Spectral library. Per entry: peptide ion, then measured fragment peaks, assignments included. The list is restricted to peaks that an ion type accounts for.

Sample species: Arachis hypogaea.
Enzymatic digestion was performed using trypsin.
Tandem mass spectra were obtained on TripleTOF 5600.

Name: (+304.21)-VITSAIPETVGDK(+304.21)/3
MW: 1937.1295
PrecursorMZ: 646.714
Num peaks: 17
305.2096 26 cleaved tag
328.1521 19 internal PET
376.2802 10 a1
404.2789 100 b1
451.3167 54 y1
517.3672 20 b2
600.3945 14 b3-H2O
618.4251 10 b3
623.3681 44 y3
687.4215 34 b4-H2O
705.4308 21 b4
722.4274 13 y4
758.4725 23 b5-H2O
776.4797 42 b5
823.4866 13 y5
889.5603 27 b6
1049.5851 17 y7
How sure: confident, 99%

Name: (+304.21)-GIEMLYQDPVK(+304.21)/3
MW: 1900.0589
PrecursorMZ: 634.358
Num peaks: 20
104.0516 3 imm(M)
136.0758 54 imm(Y)
244.0918 8 internal QD
292.1285 5 internal YQ
305.2113 11 cleaved tag
362.2324 34 b1
407.1538 5 internal YQD
447.3200 12 a2
451.3146 47 y1
475.3184 25 b2
550.3814 15 y2
576.3660 10 a3
604.3599 100 b3
647.4419 40 y3
707.4047 12 a4
735.4034 59 b4
762.4634 11 y4
820.4864 6 a5
848.4762 20 b5
873.4866 4 y5-NH3
How sure: confident, 99%